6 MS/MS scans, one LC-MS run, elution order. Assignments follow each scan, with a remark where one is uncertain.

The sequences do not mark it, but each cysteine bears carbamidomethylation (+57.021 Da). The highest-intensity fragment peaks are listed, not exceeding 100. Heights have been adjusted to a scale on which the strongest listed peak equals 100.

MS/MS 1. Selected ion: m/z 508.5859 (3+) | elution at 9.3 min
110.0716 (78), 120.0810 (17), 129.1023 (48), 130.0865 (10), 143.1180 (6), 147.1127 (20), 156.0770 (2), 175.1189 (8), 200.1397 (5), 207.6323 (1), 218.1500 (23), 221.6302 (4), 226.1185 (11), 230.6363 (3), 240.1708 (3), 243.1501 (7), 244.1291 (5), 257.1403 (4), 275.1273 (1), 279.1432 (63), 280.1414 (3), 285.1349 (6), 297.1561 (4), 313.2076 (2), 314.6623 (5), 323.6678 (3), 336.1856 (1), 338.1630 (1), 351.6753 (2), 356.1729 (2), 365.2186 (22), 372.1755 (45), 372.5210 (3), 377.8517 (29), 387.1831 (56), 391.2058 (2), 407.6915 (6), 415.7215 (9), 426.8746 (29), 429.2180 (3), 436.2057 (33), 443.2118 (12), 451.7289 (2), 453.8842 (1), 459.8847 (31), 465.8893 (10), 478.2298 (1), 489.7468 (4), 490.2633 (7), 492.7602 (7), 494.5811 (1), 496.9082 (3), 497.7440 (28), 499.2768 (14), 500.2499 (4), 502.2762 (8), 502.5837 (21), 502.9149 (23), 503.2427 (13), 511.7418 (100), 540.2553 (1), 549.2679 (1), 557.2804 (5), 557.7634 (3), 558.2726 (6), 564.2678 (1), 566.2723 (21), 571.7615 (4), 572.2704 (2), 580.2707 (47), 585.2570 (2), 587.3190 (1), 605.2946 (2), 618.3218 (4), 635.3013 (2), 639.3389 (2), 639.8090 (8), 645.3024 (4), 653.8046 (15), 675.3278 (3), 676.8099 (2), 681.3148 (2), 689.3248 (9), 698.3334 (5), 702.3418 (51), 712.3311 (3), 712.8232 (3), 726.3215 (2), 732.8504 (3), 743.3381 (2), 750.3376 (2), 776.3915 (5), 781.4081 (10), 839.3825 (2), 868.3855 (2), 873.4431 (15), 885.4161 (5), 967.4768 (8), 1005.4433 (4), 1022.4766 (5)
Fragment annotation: -
What it could be: unassigned

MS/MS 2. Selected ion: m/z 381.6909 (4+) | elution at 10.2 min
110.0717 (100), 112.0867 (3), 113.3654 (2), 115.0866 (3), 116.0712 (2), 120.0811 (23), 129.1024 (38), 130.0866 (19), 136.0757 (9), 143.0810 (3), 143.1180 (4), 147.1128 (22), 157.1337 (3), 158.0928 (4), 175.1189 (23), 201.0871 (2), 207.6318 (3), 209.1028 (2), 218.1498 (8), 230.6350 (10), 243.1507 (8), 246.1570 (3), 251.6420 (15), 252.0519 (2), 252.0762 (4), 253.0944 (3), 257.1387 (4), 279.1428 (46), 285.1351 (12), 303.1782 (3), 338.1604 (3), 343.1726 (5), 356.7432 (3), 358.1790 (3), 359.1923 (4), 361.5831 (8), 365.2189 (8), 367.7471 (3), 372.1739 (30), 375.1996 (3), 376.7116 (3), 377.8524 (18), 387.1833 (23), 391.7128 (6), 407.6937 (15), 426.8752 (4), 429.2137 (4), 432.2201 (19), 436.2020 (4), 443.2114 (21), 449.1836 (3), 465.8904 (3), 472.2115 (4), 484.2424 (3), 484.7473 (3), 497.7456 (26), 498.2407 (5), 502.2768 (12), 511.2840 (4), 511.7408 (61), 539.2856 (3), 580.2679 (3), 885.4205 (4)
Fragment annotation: 110.0717 imm. H | 112.0867 imm. R-NH3 | 115.0866 internal AA-CO | 120.0811 imm. F | 129.1024 y1-H2O | 130.0866 y1-NH3 | 143.0810 internal AA | 147.1128 y1 | 201.0871 internal D(me)A | 209.1028 internal AH | 218.1498 y2 | 251.6420 y4^2+ | 257.1387 internal HF-CO | 279.1428 b4^2+ | 285.1351 internal HF | 365.2189 y3 | 372.1739 b6^2+ | 387.1833 b10^3+ | 407.6937 b7^2+ | 436.2020 b11^3+ | 443.2114 b8^2+ | 472.2115 internal RDD(me)A | 484.2424 y9^2+ | 484.7473 y9^2+ isotope | 502.2768 y4 | 511.7408 b9^2+ | 580.2679 b10^2+ | 885.4205 b8
What it could be:
#1 RRDD(me)ADAAHHFAK (confidence 35%)
#2 RRD(me)DADAAHHFAK (confidence 35%)
#3 R(me)RDDADAAHHFAK (confidence 10%)
#4 RR(me)DDADAAHHFAK (confidence 10%)
The fragments leave the site open.

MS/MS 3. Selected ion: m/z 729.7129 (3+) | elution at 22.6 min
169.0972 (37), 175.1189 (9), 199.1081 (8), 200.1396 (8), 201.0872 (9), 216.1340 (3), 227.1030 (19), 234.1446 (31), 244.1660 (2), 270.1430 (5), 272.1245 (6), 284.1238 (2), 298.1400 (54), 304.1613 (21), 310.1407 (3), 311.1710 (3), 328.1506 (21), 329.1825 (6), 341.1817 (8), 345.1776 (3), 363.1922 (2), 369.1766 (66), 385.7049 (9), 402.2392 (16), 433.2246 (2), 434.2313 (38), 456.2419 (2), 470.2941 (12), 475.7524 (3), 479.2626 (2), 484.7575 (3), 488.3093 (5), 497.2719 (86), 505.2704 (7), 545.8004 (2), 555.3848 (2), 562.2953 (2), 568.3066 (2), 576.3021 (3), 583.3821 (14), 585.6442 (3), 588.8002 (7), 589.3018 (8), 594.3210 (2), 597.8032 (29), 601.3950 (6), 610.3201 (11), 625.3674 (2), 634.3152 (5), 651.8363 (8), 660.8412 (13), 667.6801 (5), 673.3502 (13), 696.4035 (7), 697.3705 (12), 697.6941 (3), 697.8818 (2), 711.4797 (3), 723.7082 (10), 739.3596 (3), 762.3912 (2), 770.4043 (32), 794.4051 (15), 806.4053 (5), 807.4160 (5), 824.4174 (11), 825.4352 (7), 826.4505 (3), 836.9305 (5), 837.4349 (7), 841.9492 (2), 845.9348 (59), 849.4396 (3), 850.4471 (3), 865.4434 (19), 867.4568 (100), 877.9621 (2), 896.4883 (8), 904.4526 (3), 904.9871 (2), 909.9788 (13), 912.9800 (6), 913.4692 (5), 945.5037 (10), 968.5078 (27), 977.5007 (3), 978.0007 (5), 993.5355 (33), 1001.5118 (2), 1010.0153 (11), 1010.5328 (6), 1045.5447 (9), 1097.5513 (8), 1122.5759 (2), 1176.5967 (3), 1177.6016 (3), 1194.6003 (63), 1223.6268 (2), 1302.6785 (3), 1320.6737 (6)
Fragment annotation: -
What it could be: unknown

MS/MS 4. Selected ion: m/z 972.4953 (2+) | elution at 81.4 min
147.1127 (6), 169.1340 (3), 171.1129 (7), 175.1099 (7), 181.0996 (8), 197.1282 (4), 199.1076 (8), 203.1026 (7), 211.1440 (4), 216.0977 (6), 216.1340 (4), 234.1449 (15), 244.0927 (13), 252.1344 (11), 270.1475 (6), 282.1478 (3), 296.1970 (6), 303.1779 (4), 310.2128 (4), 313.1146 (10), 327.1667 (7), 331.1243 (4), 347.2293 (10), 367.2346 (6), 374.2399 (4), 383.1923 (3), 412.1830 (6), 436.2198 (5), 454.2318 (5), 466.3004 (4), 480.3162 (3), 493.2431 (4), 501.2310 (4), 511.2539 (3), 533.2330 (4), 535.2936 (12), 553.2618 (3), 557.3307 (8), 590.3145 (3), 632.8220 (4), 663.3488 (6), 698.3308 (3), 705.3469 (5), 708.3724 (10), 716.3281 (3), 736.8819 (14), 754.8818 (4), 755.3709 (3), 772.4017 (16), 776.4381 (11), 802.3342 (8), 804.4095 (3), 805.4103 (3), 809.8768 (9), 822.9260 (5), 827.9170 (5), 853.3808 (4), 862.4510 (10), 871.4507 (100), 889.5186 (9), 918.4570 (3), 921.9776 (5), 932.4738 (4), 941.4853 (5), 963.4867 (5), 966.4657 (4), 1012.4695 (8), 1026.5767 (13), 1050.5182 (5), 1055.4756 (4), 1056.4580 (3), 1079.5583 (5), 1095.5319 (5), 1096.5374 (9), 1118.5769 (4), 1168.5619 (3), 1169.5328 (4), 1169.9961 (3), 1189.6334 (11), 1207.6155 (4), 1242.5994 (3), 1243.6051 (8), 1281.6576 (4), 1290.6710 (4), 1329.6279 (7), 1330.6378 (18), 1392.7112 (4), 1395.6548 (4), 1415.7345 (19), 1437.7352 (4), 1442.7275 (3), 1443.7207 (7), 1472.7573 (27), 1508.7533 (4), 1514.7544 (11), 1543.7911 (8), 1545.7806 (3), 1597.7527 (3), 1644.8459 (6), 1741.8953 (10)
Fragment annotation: -
What it could be: no confident match

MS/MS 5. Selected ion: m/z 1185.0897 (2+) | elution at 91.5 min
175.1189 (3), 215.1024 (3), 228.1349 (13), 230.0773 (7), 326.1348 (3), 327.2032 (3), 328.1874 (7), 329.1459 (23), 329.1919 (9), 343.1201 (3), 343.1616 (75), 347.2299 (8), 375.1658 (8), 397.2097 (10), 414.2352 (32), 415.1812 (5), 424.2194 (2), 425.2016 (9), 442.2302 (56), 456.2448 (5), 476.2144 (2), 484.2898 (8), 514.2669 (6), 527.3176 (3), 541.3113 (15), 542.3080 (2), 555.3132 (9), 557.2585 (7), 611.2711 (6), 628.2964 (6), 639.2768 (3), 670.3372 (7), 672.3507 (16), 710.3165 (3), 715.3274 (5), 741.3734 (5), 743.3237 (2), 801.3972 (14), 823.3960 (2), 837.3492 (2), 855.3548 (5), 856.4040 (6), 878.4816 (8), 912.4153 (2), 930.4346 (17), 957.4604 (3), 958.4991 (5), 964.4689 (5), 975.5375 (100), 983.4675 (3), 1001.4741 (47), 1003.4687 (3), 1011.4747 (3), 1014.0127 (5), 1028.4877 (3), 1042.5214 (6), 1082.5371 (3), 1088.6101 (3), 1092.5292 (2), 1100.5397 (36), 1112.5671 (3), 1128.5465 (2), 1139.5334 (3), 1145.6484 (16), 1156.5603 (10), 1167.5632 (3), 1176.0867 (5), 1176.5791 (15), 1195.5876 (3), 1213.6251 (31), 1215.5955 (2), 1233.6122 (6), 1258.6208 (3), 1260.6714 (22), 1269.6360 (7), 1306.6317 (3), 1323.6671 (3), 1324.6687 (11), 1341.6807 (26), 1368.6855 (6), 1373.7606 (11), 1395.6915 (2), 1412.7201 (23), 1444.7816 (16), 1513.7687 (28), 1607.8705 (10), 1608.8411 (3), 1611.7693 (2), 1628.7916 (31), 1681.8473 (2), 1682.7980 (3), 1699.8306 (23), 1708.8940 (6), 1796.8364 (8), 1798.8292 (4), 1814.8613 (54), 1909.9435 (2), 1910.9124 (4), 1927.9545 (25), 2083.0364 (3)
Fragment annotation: -
What it could be: no peptide assigned

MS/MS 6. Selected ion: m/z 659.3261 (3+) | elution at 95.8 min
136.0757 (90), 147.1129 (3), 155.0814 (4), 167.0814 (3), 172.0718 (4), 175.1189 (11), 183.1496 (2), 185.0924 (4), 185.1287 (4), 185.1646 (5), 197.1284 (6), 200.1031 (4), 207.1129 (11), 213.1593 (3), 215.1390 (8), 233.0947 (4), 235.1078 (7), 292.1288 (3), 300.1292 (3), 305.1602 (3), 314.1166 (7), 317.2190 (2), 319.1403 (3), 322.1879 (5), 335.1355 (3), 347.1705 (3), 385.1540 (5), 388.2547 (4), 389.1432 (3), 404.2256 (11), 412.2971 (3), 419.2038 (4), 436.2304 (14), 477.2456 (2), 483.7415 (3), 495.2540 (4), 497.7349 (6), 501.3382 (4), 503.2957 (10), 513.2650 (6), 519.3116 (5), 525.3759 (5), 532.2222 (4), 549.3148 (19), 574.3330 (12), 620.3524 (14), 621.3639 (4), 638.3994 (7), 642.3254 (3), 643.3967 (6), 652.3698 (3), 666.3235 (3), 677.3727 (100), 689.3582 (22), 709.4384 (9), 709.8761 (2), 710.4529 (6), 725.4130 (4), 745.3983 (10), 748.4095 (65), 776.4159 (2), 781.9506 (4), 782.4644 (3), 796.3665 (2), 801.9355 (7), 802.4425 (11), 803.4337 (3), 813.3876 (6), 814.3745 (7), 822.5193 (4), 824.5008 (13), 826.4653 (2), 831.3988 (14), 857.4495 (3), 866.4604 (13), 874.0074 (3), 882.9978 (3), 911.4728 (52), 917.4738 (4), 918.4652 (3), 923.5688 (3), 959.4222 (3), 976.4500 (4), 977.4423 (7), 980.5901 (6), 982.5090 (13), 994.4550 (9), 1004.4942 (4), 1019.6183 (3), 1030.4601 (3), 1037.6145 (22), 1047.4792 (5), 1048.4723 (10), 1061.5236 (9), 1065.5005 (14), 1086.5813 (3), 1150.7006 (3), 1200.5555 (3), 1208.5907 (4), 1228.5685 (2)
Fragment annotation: -
What it could be: unassigned

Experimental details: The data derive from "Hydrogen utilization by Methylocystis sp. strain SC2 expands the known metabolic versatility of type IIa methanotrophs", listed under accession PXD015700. Species of origin: Methylocystis hydrogenophila. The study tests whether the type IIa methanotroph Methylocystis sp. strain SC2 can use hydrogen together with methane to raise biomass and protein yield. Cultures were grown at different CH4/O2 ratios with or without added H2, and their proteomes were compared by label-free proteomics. The sample: strain: SC2; material: cells. Cleaved with trypsin. Mass spectrometer used: Q Exactive.